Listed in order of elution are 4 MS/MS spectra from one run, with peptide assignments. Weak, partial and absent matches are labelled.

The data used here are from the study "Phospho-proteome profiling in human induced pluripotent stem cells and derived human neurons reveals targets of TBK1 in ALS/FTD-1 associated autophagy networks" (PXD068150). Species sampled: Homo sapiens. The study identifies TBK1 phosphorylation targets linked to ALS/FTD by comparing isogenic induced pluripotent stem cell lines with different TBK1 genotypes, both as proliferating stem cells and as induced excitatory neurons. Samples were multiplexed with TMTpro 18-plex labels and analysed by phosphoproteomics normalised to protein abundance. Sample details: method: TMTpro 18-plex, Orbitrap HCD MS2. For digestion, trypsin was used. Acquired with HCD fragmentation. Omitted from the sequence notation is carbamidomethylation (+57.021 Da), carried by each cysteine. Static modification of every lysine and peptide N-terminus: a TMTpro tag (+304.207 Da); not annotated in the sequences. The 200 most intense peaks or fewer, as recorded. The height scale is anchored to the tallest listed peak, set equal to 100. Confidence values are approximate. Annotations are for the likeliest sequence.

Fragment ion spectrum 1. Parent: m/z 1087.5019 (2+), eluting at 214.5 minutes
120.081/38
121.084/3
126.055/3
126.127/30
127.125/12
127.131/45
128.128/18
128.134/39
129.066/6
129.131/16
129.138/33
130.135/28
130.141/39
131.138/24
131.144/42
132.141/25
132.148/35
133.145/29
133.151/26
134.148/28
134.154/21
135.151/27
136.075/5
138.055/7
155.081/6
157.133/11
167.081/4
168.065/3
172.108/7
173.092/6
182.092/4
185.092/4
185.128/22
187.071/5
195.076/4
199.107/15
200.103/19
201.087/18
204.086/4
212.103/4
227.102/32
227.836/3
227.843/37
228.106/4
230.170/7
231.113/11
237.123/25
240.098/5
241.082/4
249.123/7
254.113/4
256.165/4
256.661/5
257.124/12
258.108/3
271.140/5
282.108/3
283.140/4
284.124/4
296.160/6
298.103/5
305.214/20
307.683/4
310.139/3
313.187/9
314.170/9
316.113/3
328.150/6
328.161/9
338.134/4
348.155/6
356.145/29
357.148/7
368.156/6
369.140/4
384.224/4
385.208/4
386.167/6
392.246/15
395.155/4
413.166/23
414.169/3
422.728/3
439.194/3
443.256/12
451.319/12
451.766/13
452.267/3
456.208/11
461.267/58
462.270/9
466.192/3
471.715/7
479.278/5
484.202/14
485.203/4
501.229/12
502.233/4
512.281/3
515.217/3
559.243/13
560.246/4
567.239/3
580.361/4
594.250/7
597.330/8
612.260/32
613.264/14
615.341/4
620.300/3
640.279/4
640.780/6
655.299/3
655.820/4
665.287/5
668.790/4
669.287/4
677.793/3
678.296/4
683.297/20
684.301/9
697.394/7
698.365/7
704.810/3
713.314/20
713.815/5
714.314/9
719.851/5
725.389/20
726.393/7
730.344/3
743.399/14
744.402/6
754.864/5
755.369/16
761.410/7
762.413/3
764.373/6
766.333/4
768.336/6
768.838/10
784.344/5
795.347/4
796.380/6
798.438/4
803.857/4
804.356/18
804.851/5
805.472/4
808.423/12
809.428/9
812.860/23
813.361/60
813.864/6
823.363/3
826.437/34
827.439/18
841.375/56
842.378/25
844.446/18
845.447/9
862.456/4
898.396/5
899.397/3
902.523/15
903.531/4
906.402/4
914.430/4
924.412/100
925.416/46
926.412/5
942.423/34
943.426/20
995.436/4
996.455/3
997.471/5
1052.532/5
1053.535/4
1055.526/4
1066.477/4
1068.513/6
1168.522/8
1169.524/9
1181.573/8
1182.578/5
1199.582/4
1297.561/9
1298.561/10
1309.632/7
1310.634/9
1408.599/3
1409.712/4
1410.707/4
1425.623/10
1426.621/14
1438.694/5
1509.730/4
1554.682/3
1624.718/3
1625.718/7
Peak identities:
* 120.081 = immonium F
* 121.084 = immonium F isotope
* 126.127 = reporter ion
* 127.125 = reporter ion
* 127.131 = reporter ion
* 128.128 = reporter ion
* 128.134 = reporter ion
* 129.131 = reporter ion
* 129.138 = reporter ion
* 130.135 = reporter ion
* 130.141 = reporter ion
* 131.138 = reporter ion
* 131.144 = reporter ion
* 132.141 = reporter ion
* 132.148 = reporter ion
* 133.145 = reporter ion
* 133.151 = reporter ion
* 134.148 = reporter ion
* 134.154 = reporter ion
* 135.151 = reporter ion
* 237.123 = y2
* 240.098 = int. EGA-H2O
* 256.165 = int. ALA
* 257.124 = int. GAQ
* 258.108 = int. EGA
* 271.140 = int. AQA
* 283.140 = int. PGQ
* 296.160 = int. LAE-H2O
* 298.103 = int. EEG-H2O
* 305.214 = intact tag
* 310.139 = int. TPE-H2O
* 313.187 = int. QAL
* 314.170 = int. LAE
* 316.113 = int. EEG
* 328.150 = int. TPE
* 328.161 = int. GAQA
* 338.134 = int. PEE-H2O
* 348.155 = y3-H2O
* 356.145 = int. PEE
* 357.148 = int. PEE isotope
* 384.224 = int. AQAL
* 385.208 = int. ALAE
* 386.167 = int. EGAQ
* 392.246 = b1
* 413.166 = int. PEEG
* 414.169 = int. PEEG isotope
* 456.208 = int. QTPE
* 461.267 = b2-H3PO4
* 462.270 = b2-H3PO4 isotope
* 484.202 = int. PEEGA
* 485.203 = int. PEEGA isotope
* 559.243 = b2
* 560.246 = b2 isotope
* 612.260 = int. PEEGAQ
* 613.264 = int. PEEGAQ isotope
* 615.341 = b4-H3PO4
* 713.314 = b4
* 714.314 = b4 isotope
* 743.399 = b5-H3PO4
* 744.402 = b5-H3PO4 isotope
* 823.363 = b5-H2O
* 841.375 = b5
* 842.378 = b5 isotope
* 844.446 = b6-H3PO4
* 845.447 = b6-H3PO4 isotope
* 914.430 = a6
* 924.412 = b6-H2O
* 925.416 = b6-H2O isotope
* 926.412 = b6-H2O 2nd isotope
* 942.423 = b6
* 943.426 = b6 isotope
* 1168.522 = b8
* 1169.524 = b8 isotope
* 1199.582 = b9-H3PO4
* 1297.561 = b9
* 1298.561 = b9 isotope
* 1408.599 = b11-NH3
* 1425.623 = b11
* 1426.621 = b11 isotope
* 1624.718 = b13
Putative peptide: SS[Phospho]PGQTPEEGAQALAEFA
Confidence in the match: 0.99

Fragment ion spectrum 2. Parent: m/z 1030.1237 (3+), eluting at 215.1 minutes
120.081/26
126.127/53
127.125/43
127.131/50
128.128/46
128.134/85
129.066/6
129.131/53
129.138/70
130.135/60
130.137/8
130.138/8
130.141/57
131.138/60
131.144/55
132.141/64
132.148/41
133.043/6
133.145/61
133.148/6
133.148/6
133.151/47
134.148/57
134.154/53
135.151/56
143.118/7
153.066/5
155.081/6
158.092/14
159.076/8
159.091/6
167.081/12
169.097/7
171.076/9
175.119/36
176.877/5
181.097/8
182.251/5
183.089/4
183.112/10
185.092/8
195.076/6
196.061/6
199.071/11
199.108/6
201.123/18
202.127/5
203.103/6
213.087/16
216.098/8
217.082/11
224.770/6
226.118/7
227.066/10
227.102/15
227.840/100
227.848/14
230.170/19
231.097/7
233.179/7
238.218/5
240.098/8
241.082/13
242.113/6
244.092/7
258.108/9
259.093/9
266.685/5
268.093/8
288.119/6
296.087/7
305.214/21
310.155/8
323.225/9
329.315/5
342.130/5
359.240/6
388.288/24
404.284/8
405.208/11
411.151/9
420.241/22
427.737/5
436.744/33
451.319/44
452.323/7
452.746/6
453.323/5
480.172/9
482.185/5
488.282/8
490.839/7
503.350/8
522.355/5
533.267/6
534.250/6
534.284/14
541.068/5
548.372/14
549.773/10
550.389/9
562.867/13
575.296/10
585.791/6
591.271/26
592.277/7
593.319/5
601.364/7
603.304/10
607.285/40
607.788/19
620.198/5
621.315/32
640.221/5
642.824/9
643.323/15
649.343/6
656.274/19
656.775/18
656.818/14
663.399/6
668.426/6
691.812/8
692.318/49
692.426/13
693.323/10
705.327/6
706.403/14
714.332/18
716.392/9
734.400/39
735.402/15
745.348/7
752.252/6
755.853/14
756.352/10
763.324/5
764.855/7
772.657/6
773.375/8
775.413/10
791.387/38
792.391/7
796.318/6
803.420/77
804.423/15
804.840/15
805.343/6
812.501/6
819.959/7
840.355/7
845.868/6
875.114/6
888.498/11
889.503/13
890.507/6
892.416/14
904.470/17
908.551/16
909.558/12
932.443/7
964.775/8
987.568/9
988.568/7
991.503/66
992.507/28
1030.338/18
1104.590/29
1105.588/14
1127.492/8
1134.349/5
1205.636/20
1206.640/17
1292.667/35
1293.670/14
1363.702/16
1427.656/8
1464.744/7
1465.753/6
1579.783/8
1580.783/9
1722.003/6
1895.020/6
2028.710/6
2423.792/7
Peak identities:
* 126.127 = reporter ion
* 127.125 = reporter ion
* 127.131 = reporter ion
* 128.128 = reporter ion
* 128.134 = reporter ion
* 129.131 = reporter ion
* 129.138 = reporter ion
* 130.135 = reporter ion
* 130.137 = reporter ion
* 130.138 = reporter ion
* 130.141 = reporter ion
* 131.138 = reporter ion
* 131.144 = reporter ion
* 132.141 = reporter ion
* 132.148 = reporter ion
* 133.145 = reporter ion
* 133.148 = reporter ion
* 133.148 = reporter ion
* 133.151 = reporter ion
* 134.148 = reporter ion
* 134.154 = reporter ion
* 135.151 = reporter ion
* 158.092 = y1-NH3
* 175.119 = y1
* 288.119 = int. DTA
* 305.214 = intact tag
* 405.208 = y3
* 420.241 = b1
* 534.250 = y4
* 534.284 = b2
* 591.271 = y5
* 592.277 = y5 isotope
* 593.319 = a3
* 603.304 = b3-H2O
* 621.315 = b3
* 692.318 = y6
* 693.323 = y6 isotope
* 706.403 = a4
* 716.392 = b4-H2O
* 734.400 = b4
* 735.402 = b4 isotope
* 773.375 = y7-H2O
* 791.387 = y7
* 792.391 = y7 isotope
* 803.420 = b5-H3PO4
* 804.423 = b5-H3PO4 isotope
* 904.470 = y8
* 991.503 = y9
* 992.507 = y9 isotope
* 1104.590 = y10
* 1105.588 = y10 isotope
* 1127.492 = b7
* 1205.636 = y11
* 1206.640 = y11 isotope
* 1292.667 = y12
* 1293.670 = y12 isotope
* 1363.702 = y13
* 1464.744 = y14
* 1465.753 = y14 isotope
* 1579.783 = y15
* 1580.783 = y15 isotope
Putative peptide: DNSIS[Phospho]PES[Phospho]DVDTASTISLVTGETER picked at isotope +1
Confidence in the match: 0.99

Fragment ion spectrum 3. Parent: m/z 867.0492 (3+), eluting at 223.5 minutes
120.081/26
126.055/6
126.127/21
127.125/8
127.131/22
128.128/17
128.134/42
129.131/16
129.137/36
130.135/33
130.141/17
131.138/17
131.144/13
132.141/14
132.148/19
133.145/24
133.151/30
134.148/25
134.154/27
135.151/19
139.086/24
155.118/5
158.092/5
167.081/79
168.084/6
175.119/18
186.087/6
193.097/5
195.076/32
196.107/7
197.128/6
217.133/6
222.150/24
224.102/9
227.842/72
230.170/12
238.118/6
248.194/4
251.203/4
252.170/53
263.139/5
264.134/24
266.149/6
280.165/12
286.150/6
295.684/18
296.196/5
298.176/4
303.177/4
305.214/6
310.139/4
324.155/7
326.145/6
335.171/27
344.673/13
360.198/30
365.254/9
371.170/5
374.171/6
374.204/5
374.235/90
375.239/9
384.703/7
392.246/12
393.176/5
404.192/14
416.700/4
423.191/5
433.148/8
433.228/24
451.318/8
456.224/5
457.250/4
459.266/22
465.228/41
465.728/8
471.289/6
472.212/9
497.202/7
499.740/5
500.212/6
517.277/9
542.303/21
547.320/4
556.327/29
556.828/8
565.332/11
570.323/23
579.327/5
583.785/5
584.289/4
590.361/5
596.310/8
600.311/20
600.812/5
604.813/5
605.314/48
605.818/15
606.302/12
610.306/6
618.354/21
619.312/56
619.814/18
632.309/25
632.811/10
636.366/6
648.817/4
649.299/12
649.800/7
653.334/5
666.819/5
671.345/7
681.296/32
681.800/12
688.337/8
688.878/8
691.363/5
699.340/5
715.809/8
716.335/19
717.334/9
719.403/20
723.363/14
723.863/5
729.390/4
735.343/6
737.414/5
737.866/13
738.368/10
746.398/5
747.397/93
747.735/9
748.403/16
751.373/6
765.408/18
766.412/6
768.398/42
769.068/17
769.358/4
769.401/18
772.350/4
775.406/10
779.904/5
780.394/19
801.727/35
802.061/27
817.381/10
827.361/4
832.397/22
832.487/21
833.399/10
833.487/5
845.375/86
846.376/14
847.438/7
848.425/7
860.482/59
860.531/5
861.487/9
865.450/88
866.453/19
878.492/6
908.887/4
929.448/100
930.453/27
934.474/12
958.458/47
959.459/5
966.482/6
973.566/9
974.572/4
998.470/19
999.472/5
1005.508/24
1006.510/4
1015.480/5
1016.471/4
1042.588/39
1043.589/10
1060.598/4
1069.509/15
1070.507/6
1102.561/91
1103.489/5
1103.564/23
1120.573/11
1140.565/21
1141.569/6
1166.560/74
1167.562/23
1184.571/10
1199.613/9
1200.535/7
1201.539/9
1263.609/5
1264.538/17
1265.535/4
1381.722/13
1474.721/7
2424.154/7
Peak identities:
* 120.081 = immonium F
* 126.127 = reporter ion
* 127.125 = reporter ion
* 127.131 = reporter ion
* 128.128 = reporter ion
* 128.134 = reporter ion
* 129.131 = reporter ion
* 129.137 = reporter ion
* 130.135 = reporter ion
* 130.141 = reporter ion
* 131.138 = reporter ion
* 131.144 = reporter ion
* 132.141 = reporter ion
* 132.148 = reporter ion
* 133.145 = reporter ion
* 133.151 = reporter ion
* 134.148 = reporter ion
* 134.154 = reporter ion
* 135.151 = reporter ion
* 158.092 = y1-NH3
* 175.119 = y1
* 266.149 = int. PPA
* 286.150 = y2-NH3
* 303.177 = y2
* 305.214 = intact tag
* 324.155 = int. PPE
* 360.198 = y3
* 374.171 = int. PFE
* 384.703 = y7-CH4SO++
* 416.700 = y7++
* 433.148 = int. S[Phospho]PPA
* 433.228 = y8-CH4SO++
* 456.224 = y8-H2O++
* 459.266 = y4
* 465.228 = y8++
* 465.728 = y8++ isotope
* 471.289 = b2-H3PO4
* 472.212 = b1
* 499.740 = y9-H3PO4++
* 542.303 = y5-CH4SO
* 583.785 = y11-H3PO4++
* 584.289 = y11-H3PO4++ isotope
* 606.302 = y5
* 618.354 = b3-H3PO4
* 632.309 = y12-H3PO4++
* 632.811 = y12-H3PO4++ isotope
* 649.299 = y12-CH4SO++
* 649.800 = y12-CH4SO++ isotope
* 671.345 = y6-CH4SO
* 681.296 = y12++
* 681.800 = y12++ isotope
* 688.337 = a3
* 715.809 = y13-H3PO4++
* 716.335 = b3
* 717.334 = b3 isotope
* 735.343 = y6
* 747.397 = b4-H3PO4
* 748.403 = b4-H3PO4 isotope
* 768.398 = y7-CH4SO
* 769.401 = y7-CH4SO isotope
* 772.350 = y14-H3PO4++
* 817.381 = a4
* 827.361 = b4-H2O
* 832.397 = y7
* 833.399 = y7 isotope
* 845.375 = b4
* 846.376 = b4 isotope
* 860.482 = b5-H3PO4
* 861.487 = b5-H3PO4 isotope
* 865.450 = y8-CH4SO
* 866.453 = y8-CH4SO isotope
* 929.448 = y8
* 930.453 = y8 isotope
* 958.458 = b5
* 959.459 = b5 isotope
* 973.566 = b6-H3PO4
* 974.572 = b6-H3PO4 isotope
* 998.470 = y9-H3PO4
* 999.472 = y9-H3PO4 isotope
* 1015.480 = y18-H3PO4++
* 1069.509 = y10-H3PO4
* 1070.507 = y10-H3PO4 isotope
* 1103.489 = y10-CH4SO
* 1140.565 = b7-H3PO4
* 1141.569 = b7-H3PO4 isotope
* 1166.560 = y11-H3PO4
* 1167.562 = y11-H3PO4 isotope
* 1200.535 = y11-CH4SO
* 1201.539 = y11-CH4SO isotope
* 1263.609 = y12-H3PO4
* 1264.538 = y11
* 1265.535 = y11 isotope
Putative peptide: S[Phospho]PFEIIS[Phospho]PPAS[Phospho]PPEM[Oxidation]VGQR
Confidence in the match: 0.98

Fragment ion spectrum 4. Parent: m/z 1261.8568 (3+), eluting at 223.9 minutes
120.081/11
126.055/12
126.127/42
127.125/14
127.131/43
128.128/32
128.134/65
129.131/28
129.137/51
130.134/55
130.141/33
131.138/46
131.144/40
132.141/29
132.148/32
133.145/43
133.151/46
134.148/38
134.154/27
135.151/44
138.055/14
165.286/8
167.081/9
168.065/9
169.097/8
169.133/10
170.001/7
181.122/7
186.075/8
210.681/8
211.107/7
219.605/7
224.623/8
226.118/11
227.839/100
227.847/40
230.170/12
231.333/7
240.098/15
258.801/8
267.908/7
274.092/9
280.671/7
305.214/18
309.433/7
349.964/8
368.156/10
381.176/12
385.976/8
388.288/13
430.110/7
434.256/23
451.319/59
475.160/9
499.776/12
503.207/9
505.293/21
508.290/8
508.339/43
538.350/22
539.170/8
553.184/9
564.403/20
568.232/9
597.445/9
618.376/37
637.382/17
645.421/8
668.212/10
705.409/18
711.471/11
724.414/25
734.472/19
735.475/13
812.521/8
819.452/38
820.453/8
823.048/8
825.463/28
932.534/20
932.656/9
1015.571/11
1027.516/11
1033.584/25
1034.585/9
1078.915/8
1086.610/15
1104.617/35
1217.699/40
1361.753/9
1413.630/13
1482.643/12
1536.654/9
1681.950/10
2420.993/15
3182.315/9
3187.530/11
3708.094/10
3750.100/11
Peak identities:
* 126.127 = reporter ion
* 127.125 = reporter ion
* 127.131 = reporter ion
* 128.128 = reporter ion
* 128.134 = reporter ion
* 129.131 = reporter ion
* 129.137 = reporter ion
* 130.134 = reporter ion
* 130.141 = reporter ion
* 131.138 = reporter ion
* 131.144 = reporter ion
* 132.141 = reporter ion
* 132.148 = reporter ion
* 133.145 = reporter ion
* 133.151 = reporter ion
* 134.148 = reporter ion
* 134.154 = reporter ion
* 135.151 = reporter ion
* 305.214 = intact tag
* 434.256 = b1
* 451.319 = y1
* 505.293 = b2
* 508.339 = y2
* 618.376 = b3
* 637.382 = y3
* 705.409 = b4
* 724.414 = y4
* 819.452 = b5
* 820.453 = b5 isotope
* 825.463 = y5
* 932.534 = b6
* 1015.571 = b7-H2O
* 1027.516 = y7
* 1033.584 = b7
* 1034.585 = b7 isotope
* 1086.610 = b8-H2O
* 1104.617 = b8
* 1217.699 = b9
* 1413.630 = y11-H3PO4
Putative peptide: EALSNLTALTS[Phospho]DS[Phospho]DTDSSS[Phospho]DSDSDTSEGK
Confidence in the match: 0.35
Next best: EALSNLTALTS[Phospho]DS[Phospho]DTDSSSDS[Phospho]DSDTSEGK 0.25; EALSNLTALT[Phospho]S[Phospho]DSDTDSSS[Phospho]DSDSDTSEGK 0.05; EALSNLTALT[Phospho]SDS[Phospho]DTDSSS[Phospho]DSDSDTSEGK 0.05
The doubt is over which residue is modified.